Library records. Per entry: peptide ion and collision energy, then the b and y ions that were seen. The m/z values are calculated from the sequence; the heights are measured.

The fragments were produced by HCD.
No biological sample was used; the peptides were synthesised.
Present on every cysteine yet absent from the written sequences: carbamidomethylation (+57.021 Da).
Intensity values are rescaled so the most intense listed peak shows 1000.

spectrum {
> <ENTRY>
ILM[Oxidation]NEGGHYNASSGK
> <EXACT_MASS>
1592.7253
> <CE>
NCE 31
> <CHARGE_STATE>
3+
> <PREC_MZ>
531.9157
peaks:
picco 147.113: 30 y1
picco 204.134: 60 y2
picco 227.175: 160 b2
picco 291.166: 70 y3
picco 374.211: 30 b3
picco 378.198: 80 y4
picco 432.204: 60 y8²⁺
picco 449.235: 50 y5
picco 460.715: 10 y9²⁺
picco 489.225: 170 y10²⁺
picco 553.747: 80 y11²⁺
picco 563.278: 100 y6
picco 610.768: 420 y12²⁺
picco 652.290: 350 b12²⁺
picco 684.286: 1000 y13²⁺
picco 726.342: 160 y7
picco 740.828: 520 y14²⁺
picco 863.401: 50 y8
picco 920.422: 50 y9
picco 977.444: 180 y10
picco 1106.486: 60 y11
picco 1220.529: 60 y12
}

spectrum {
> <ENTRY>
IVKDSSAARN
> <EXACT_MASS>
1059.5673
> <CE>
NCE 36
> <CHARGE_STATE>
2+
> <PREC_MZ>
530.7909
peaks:
picco 133.061: 40 y1
picco 213.160: 130 b2
picco 360.199: 40 y3
picco 424.715: 510 y8²⁺
picco 431.236: 40 y4
picco 456.282: 40 b4
picco 474.249: 100 y9²⁺
picco 518.268: 110 y5
picco 605.300: 660 y6
picco 720.327: 1000 y7
picco 848.422: 710 y8
picco 947.490: 130 y9
}

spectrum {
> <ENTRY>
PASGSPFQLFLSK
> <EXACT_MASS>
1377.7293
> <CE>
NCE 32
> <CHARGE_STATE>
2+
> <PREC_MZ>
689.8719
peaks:
picco 147.113: 140 y1
picco 169.097: 860 b2
picco 234.145: 400 y2
picco 256.129: 300 b3
picco 313.151: 140 b4
picco 347.229: 220 y3
picco 400.183: 270 b5
picco 490.284: 160 y8²⁺
picco 494.297: 310 y4
picco 497.235: 20 b6
picco 533.800: 30 y9²⁺
picco 607.381: 200 y5
picco 644.304: 40 b7
picco 735.440: 90 y6
picco 772.362: 110 b8
picco 882.508: 80 y7
picco 885.446: 130 b9
picco 979.561: 1000 y8
picco 1032.515: 80 b10
picco 1066.593: 200 y9
picco 1123.615: 260 y10
picco 1145.599: 50 b11
picco 1210.647: 880 y11
picco 1281.684: 410 y12
}

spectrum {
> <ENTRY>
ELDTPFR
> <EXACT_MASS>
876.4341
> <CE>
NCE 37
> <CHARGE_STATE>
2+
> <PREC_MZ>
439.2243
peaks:
picco 175.119: 540 y1
picco 243.134: 20 b2
picco 322.187: 170 y2
picco 419.240: 1000 y3
picco 520.288: 520 y4
picco 635.315: 410 y5
picco 748.399: 20 y6
}

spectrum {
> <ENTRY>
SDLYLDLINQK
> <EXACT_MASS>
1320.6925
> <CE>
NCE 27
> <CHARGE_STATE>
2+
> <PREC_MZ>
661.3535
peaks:
picco 147.113: 60 y1
picco 203.066: 180 b2
picco 275.171: 60 y2
picco 316.150: 640 b3
picco 389.214: 400 y3
picco 422.250: 20 y7²⁺
picco 479.214: 260 b4
picco 502.298: 210 y4
picco 503.782: 40 y8²⁺
picco 560.324: 50 y9²⁺
picco 592.298: 90 b5
picco 615.382: 190 y5
picco 707.325: 90 b6
picco 730.409: 790 y6
picco 820.409: 90 b7
picco 843.493: 1000 y7
picco 933.493: 40 b8
picco 1006.557: 660 y8
picco 1119.641: 100 y9
}

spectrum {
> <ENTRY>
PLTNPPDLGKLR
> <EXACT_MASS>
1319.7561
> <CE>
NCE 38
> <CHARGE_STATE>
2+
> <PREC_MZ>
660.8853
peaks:
picco 175.119: 170 y1
picco 211.144: 410 b2
picco 288.203: 40 y2
picco 312.192: 170 b3
picco 399.745: 120 y7²⁺
picco 416.298: 20 y3
picco 426.235: 90 b4
picco 448.272: 440 y8²⁺
picco 473.319: 60 y4
picco 505.293: 20 y9²⁺
picco 523.287: 20 b5
picco 586.404: 540 y5
picco 701.430: 120 y6
picco 798.483: 360 y7
picco 895.536: 1000 y8
picco 1009.579: 230 y9
picco 1110.627: 360 y10
picco 1223.711: 70 y11
}

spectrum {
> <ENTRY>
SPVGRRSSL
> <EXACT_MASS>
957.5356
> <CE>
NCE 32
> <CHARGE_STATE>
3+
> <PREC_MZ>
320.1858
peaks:
picco 132.102: 50 y1
picco 185.092: 30 b2
picco 219.134: 30 y2
picco 309.688: 10 y5²⁺
picco 327.196: 30 b6²⁺
picco 338.198: 220 y6²⁺
picco 370.712: 120 b7²⁺
picco 387.733: 1000 y7²⁺
picco 436.259: 360 y8²⁺
picco 462.267: 30 y4
picco 675.390: 30 y6
}

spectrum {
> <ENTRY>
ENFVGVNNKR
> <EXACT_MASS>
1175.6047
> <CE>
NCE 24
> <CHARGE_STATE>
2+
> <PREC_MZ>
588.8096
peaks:
picco 175.119: 60 y1
picco 244.093: 270 b2
picco 303.214: 20 y2
picco 344.198: 50 y6²⁺
picco 391.161: 400 b3
picco 393.733: 80 y7²⁺
picco 417.257: 30 y3
picco 467.267: 280 y8²⁺
picco 490.230: 80 b4
picco 524.288: 160 y9²⁺
picco 531.300: 170 y4
picco 547.251: 20 b5
picco 630.368: 90 y5
picco 687.390: 1000 y6
picco 786.458: 400 y7
picco 933.526: 150 y8
}

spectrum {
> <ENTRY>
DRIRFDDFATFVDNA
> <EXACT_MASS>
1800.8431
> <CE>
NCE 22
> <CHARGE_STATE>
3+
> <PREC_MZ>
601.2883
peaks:
picco 204.098: 130 y2
picco 319.125: 100 y3
picco 402.212: 10 b6²⁺
picco 418.193: 20 y4
picco 459.725: 20 b7²⁺
picco 533.259: 20 b8²⁺
picco 568.778: 110 b9²⁺
picco 619.302: 320 b10²⁺
picco 692.836: 1000 b11²⁺
picco 742.370: 780 b12²⁺
picco 799.884: 590 b13²⁺
picco 856.905: 90 b14²⁺
}

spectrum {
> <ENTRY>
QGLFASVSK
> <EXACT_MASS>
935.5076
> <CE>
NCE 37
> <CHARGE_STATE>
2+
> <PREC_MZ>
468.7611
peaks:
picco 147.113: 320 y1
picco 186.087: 140 b2
picco 234.145: 1000 y2
picco 299.171: 100 b3
picco 319.679: 20 y6²⁺
picco 333.213: 200 y3
picco 420.245: 470 y4
picco 491.282: 590 y5
picco 638.351: 330 y6
picco 751.435: 40 y7
picco 790.409: 10 b8
picco 808.456: 40 y8
}

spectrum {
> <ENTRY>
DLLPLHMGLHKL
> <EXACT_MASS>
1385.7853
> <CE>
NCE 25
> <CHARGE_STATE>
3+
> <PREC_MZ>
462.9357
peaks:
picco 132.102: 190 y1
picco 229.118: 370 b2
picco 260.197: 50 y2
picco 342.202: 50 b3
picco 418.234: 60 y7²⁺
picco 474.776: 30 y8²⁺
picco 523.302: 1000 y9²⁺
picco 567.361: 40 y5
picco 579.844: 900 y10²⁺
picco 698.402: 60 y6
picco 835.461: 40 y7
}

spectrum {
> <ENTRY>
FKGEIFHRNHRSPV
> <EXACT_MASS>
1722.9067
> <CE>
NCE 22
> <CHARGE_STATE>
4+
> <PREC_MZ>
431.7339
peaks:
picco 215.139: 20 y2
picco 276.171: 50 b2
picco 334.850: 30 y8³⁺
picco 383.872: 50 y9³⁺
picco 421.567: 100 y10³⁺
picco 433.241: 50 y7²⁺
picco 462.235: 50 b4
picco 464.581: 20 y11³⁺
picco 474.922: 20 b11³⁺
picco 483.588: 1000 y12³⁺
picco 501.771: 240 y8²⁺
picco 503.932: 20 b12³⁺
picco 526.287: 450 y13³⁺
picco 575.319: 220 b5
picco 631.847: 50 y10²⁺
picco 724.879: 30 y12²⁺
}